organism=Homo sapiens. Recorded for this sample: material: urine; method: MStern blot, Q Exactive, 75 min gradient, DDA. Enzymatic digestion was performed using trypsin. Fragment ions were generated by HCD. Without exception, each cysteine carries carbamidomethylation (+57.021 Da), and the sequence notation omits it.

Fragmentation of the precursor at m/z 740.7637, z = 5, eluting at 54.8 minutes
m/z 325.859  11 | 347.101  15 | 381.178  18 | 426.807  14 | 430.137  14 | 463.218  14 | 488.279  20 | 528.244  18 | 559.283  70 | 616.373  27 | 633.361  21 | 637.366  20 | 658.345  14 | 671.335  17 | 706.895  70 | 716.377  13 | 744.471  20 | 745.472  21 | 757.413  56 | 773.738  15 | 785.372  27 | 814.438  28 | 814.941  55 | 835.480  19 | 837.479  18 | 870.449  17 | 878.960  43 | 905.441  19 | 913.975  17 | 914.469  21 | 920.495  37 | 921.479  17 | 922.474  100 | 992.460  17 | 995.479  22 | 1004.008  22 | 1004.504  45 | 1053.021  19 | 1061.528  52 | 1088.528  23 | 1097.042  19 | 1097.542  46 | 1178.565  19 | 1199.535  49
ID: ELSSFIDKGQELCADYSENTFTEYKKKLAER
Est. probability: 0.90
Molecular formula: C162H251N41O56S; Precursor error: +1.3 ppm; Share of listed intensity explained: 52%; Backbone bonds with an ion: 12 of 30; Protein: Vitamin D-binding protein (GC, P02774); Taxon: Homo sapiens; Order taken from the database: E1-C13, T22-K25, L28-R31
Labelled peaks:
347.101 int CAD
463.218 int SFID
488.279 y4+
616.373 y5+
633.361 y10++
706.895 y11++
744.471 y6+
757.413 y12++
814.438 y13++
870.449 y14-NH3++
878.960 y14++
922.474 y15++
1004.008 y16++
1004.504 y16++ isotope
1061.528 y17++
1088.528 b10-NH3+
1097.042 y18++
1097.542 y18++ isotope